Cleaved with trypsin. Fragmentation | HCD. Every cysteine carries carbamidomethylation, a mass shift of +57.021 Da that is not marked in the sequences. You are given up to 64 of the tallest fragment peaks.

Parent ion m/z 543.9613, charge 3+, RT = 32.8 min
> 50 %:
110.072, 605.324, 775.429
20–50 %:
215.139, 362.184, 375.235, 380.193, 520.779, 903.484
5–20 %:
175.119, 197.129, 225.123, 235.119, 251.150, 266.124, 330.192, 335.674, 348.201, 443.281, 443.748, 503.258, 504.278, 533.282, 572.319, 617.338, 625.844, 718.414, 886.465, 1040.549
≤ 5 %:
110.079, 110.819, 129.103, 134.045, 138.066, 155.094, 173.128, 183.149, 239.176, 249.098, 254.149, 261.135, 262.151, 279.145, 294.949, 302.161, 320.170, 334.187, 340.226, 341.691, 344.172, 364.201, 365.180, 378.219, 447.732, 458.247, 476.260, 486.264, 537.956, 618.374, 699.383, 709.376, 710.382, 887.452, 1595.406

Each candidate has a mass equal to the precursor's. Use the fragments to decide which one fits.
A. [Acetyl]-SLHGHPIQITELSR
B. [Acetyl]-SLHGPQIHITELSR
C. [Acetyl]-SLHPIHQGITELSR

Selected: C, [Acetyl]-SLHPIHQGITELSR. Matched b and y ions: 8 for A, 8 for B and 13 for C.

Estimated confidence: confident, 99%
Labelled peaks:
110.072	immonium H
175.119	y1+
215.139	a2+
225.123	b2-H2O+
235.119	int. HP
251.150	int. LH
262.151	y2+
266.124	int. HQ
348.201	int. LHP
362.184	b3-H2O+
364.201	b6++
375.235	y3+
380.193	b3+
447.732	b8-H2O++
476.260	int. PIHQ
486.264	y4-H2O+
504.278	y4+
520.779	y9++
533.282	int. PIHQG
537.956	parent-H2O+++
572.319	b5-H2O+
605.324	y5+
617.338	y11-NH3++
625.844	y11++
709.376	b6-H2O+
718.414	y6+
775.429	y7+
886.465	y8-NH3+
903.484	y8+
1040.549	y9+